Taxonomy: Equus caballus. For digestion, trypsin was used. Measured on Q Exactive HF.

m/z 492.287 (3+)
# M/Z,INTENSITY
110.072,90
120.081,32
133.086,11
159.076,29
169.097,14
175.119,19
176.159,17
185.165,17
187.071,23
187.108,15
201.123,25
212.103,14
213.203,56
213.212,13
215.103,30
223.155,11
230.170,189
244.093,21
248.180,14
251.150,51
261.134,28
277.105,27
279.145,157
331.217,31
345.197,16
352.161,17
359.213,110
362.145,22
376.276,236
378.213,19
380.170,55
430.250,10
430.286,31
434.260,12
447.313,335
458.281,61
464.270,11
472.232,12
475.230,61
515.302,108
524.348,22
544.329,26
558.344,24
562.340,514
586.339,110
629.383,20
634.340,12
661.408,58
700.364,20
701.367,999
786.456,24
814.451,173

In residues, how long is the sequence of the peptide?
10 amino acid residues.

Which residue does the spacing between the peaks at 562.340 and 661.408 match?
It works out to 99.068, which fits valine (V) (residue mass 99.068).

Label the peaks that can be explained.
{"y1 +K[TMT6plex]": 376.276, "y2 +A": 447.313, "y3 +D": 562.340, "y4 +V": 661.408, "b1 +[TMT6plex]-E": 359.213, "b2 +V": 458.281, "b3 +G": 515.302, "b4 +A": 586.339, "b5 +D": 701.367, "b6 +L": 814.451, "y3-H2O": 544.329, "a2": 430.286, "a4": 558.344, "a6": 786.456, "internal AD-CO": 159.076, "internal AD": 187.071, "internal VD-CO": 187.108, "internal VD": 215.103, "internal GAD": 244.093, "intact tag": 230.170}

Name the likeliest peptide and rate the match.
[TMT6plex]-EVGADLVDAK[TMT6plex]
Conf.: 99%

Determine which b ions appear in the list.
b1, b2, b3, b4, b5 and b6.

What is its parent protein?
AMP deaminase (AMPD1, A0A9L0TJD4), residues 409 to 418.